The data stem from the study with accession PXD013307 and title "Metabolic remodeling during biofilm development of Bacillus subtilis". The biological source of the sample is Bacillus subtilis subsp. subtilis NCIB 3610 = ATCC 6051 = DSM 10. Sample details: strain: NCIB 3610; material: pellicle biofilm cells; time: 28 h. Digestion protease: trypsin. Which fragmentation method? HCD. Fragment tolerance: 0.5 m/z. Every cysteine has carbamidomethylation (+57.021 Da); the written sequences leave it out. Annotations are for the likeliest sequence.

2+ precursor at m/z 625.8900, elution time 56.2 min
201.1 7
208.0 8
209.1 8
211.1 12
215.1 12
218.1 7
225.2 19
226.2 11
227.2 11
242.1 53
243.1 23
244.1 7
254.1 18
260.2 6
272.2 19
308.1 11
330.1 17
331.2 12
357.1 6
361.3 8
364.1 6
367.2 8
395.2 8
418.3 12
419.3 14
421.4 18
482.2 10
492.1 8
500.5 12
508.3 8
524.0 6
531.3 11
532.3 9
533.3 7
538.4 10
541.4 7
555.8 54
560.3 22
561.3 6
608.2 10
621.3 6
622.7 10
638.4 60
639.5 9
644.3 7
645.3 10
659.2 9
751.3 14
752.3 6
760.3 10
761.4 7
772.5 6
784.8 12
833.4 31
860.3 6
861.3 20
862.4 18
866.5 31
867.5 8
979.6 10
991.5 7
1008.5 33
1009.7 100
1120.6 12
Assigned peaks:
- 218.1: y_2 +AK
- 331.2: y_3 +I
- 541.4: y_5 +PI
- 638.4: y_6 +P
- 866.5: y_8 +DL
- 979.6: y_9 +L
- 272.2: b_3 +GIT
- 201.1: y_2-NH3
- 621.3: y_6-NH3
- 254.1: b_3-H2O
- 367.2: b_4-H2O
- 482.2: b_5-H2O
- 357.1: a_4
- 639.5: y_6+i
- 867.5: y_8+i
Possible sequences:
* GITLDLPPIIAK - almost certain, 99%
Mods: none
Formula: C59H103N13O16
Intensity explained: 23%
Backbone bonds with an ion: 6 of 11
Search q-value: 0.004
Protein match: UPF0354 protein YtpQ (ytpQ, O34496)
Location: 42-53
Species: Bacillus subtilis
Observed mass: 1249.765 Da